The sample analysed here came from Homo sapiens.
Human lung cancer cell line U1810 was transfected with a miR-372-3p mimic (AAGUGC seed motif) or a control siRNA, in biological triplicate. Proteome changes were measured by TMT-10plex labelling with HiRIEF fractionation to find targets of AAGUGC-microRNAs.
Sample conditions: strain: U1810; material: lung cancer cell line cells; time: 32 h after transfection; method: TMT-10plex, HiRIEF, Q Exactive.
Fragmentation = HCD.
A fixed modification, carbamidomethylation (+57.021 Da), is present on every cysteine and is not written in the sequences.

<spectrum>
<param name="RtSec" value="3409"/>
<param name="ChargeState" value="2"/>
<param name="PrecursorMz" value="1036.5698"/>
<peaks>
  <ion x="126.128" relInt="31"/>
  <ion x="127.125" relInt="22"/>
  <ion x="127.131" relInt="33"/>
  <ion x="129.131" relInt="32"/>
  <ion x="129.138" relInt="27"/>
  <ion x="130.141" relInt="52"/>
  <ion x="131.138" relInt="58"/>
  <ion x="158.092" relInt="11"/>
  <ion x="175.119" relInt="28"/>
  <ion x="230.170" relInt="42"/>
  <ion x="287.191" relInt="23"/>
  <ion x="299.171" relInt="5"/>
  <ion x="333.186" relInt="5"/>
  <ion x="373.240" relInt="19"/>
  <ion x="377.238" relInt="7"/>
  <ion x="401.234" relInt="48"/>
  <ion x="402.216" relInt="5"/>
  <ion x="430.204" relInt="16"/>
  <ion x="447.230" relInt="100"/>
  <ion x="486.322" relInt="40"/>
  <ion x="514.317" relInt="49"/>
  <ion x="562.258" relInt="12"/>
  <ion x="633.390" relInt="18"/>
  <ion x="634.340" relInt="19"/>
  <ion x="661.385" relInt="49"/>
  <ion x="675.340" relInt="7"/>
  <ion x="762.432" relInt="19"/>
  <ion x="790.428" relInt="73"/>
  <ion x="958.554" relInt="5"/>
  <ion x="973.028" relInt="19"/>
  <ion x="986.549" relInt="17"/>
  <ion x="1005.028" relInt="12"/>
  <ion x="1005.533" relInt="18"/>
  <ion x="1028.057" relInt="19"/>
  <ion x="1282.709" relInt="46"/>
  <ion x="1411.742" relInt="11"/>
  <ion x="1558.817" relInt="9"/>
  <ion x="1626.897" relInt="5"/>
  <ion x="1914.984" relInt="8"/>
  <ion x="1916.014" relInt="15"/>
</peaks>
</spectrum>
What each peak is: y1 175.12; y3 333.19; y4 447.23; y5 562.26; y6 675.34; y12 1282.71; y13 1411.74; y14 1558.82; y1-NH3 158.09; y4-NH3 430.20; b12-NH3 2+ 634.34; int INA 299.17
Best hit: TKGNLFEPVINALLDNGTR
Reliability: 0.90
Chemical formula: C91H150N26O29; Precursor error: +9.1 ppm; Intensity explained: 26%; Source protein: Serine/threonine-protein phosphatase 4 regulatory subunit 3B (PPP4R3B, Q5MIZ7); Protein positions: 610-628; Organism: Homo sapiens